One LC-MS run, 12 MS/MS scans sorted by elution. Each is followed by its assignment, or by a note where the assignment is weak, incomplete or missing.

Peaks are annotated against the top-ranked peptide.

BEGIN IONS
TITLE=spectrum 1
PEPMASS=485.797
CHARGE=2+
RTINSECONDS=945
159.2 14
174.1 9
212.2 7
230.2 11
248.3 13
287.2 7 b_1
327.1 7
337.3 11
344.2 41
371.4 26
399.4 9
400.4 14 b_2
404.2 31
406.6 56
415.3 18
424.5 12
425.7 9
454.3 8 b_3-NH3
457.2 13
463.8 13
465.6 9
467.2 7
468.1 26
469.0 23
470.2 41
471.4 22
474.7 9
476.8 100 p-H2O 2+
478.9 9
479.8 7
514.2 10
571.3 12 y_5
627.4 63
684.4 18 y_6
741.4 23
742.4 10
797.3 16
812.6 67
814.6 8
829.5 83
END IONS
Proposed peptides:
1. (+229.16)-GLALDPR 0.25
2. other 0.75

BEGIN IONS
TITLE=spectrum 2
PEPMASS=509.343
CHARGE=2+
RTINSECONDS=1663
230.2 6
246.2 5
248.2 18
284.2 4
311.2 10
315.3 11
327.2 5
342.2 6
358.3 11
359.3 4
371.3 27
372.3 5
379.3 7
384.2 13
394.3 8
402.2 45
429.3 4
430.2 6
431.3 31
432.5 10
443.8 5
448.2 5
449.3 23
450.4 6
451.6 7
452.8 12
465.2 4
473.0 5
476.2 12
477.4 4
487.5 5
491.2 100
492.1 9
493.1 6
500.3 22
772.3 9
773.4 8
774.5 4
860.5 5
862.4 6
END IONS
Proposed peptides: no confident match

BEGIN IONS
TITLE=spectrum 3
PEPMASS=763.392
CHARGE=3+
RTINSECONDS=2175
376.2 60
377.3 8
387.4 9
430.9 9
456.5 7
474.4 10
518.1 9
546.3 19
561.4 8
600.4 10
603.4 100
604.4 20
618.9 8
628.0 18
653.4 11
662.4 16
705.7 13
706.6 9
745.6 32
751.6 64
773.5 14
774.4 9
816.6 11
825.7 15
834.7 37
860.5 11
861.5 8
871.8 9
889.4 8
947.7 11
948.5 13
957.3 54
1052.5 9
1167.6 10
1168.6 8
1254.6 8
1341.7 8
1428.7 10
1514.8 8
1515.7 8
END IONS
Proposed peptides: unknown

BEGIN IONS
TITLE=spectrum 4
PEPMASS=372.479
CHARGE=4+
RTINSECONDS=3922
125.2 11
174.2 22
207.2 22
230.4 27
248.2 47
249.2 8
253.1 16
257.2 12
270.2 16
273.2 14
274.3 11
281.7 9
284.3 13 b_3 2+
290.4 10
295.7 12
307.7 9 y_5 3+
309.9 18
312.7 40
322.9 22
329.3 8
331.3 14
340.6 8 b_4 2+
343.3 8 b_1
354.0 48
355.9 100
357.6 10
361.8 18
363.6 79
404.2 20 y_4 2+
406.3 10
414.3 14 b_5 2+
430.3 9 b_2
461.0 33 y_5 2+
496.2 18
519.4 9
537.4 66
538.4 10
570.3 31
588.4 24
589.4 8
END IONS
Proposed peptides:
1. (+229.16)-ISHLFFHK(+229.16) 0.75
2. other 0.25

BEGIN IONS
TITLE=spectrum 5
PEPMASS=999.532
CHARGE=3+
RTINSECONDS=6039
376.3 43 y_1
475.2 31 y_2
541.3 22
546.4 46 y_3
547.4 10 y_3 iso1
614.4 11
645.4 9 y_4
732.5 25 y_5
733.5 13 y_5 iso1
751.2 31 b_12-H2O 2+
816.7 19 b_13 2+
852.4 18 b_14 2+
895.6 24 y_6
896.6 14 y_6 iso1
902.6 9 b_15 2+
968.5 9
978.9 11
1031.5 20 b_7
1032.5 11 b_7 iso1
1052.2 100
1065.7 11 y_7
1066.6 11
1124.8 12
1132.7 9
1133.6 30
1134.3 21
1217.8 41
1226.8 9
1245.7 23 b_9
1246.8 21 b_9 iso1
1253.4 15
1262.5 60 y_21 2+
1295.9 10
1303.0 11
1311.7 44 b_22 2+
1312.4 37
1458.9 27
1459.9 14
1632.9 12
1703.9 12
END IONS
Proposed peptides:
1. (+229.16)-DQTDDQVTIDSALATQK(+42.01)YSVAVK(+229.16) 0.99
Formula: C124[13C]8H216N30[15N]2O46; Protein match: Isocitrate dehydrogenase [NADP], mitochondrial (IDH2, P48735); Protein positions: 90-112

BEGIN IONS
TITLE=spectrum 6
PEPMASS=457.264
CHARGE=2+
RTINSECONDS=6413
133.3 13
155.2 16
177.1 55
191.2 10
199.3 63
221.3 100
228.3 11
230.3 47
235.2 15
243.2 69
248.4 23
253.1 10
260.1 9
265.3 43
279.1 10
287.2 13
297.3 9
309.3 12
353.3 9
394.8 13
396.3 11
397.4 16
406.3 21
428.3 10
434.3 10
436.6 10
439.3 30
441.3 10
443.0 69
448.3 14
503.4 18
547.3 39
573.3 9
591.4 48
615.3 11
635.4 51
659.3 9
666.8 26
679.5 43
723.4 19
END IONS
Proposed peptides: unknown

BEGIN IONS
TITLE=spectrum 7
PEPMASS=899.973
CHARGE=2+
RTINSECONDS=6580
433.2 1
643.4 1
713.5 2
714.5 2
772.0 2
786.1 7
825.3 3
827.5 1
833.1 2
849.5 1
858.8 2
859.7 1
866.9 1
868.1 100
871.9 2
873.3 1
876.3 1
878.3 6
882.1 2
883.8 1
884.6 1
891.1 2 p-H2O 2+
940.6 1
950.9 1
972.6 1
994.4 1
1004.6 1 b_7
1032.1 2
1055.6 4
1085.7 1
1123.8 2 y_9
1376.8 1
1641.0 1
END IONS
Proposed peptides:
1. (+229.16)-EM(+15.99)GLSLQWLYSAR 0.90
Formula: C78[13C]4H128N19[15N]O23S; Protein match: Transferrin receptor protein 1 (TFRC, P02786); Protein positions: 634-646

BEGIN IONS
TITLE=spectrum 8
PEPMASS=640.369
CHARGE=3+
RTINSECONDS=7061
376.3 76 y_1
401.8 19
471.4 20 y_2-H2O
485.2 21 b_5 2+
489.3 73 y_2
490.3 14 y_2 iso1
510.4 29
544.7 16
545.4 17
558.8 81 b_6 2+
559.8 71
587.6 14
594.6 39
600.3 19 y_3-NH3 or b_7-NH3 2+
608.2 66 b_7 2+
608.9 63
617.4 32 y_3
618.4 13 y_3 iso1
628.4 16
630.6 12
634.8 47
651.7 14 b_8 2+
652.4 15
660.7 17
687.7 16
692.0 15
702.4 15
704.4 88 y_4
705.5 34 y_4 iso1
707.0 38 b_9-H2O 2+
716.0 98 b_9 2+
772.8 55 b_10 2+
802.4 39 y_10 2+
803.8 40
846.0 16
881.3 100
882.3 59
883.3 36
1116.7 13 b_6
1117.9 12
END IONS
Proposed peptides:
1. (+229.16)-SRFWYFVSQLK(+229.16) 0.99
Formula: C88[13C]8H141N19[15N]2O20; Protein match: Large ribosomal subunit protein eL20 (RPL18A, Q02543); Protein positions: 42-52

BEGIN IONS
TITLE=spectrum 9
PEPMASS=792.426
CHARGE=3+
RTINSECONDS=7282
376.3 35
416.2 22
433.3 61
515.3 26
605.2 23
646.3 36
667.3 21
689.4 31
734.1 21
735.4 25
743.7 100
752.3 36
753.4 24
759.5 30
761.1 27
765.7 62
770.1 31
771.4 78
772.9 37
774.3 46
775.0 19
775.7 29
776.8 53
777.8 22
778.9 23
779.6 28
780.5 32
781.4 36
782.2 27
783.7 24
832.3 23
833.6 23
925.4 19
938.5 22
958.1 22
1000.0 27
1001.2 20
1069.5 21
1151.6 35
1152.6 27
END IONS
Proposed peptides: no confident match

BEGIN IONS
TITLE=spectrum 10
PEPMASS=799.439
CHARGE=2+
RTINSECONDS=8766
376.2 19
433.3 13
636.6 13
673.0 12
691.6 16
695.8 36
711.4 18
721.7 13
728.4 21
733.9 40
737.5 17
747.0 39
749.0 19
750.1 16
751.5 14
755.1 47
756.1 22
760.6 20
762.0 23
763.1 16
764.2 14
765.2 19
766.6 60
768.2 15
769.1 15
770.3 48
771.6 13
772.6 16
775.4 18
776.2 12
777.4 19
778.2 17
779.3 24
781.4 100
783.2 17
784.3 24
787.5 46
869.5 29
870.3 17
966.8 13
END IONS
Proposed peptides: not identified

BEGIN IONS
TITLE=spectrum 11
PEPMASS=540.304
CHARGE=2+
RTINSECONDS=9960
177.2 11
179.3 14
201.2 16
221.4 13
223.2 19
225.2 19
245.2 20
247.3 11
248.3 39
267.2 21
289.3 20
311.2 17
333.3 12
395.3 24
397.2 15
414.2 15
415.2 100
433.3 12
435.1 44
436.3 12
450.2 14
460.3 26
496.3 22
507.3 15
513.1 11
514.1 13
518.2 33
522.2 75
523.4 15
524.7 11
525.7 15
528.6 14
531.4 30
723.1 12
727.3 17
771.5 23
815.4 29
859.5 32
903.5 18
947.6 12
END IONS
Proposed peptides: no confident match

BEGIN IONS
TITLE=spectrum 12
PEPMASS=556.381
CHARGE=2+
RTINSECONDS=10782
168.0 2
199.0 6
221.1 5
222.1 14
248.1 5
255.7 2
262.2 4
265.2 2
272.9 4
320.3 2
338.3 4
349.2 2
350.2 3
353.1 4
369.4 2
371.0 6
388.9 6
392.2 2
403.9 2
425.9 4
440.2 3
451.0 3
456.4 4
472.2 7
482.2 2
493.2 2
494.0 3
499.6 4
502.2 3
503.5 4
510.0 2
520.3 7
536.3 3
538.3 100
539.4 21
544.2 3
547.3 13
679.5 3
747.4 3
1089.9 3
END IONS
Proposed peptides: unidentified

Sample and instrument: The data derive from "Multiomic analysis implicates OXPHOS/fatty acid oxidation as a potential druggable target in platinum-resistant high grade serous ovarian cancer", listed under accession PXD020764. The sample was prepared from Homo sapiens. Cell lysates digested, acetyl-lysine peptides enriched with an antibody, TMT-10plex labelled with a pooled bridge channel, analysed by LC-MS/MS on an Orbitrap Fusion. Conditions of this sample: material: cells; health: high grade serous ovarian cancer; extract: acetyl-lysine peptide enrichment (acetylome); multiplexed conditions: cell line pairs (platinum-sensitive and resistant), carboplatin 8 h, 24 h or vehicle, plus bridge channel. Protein cleavage by trypsin. Precursors were fragmented using CID; instrument: Orbitrap Fusion. Expect fragment mass errors of up to 0.5 m/z.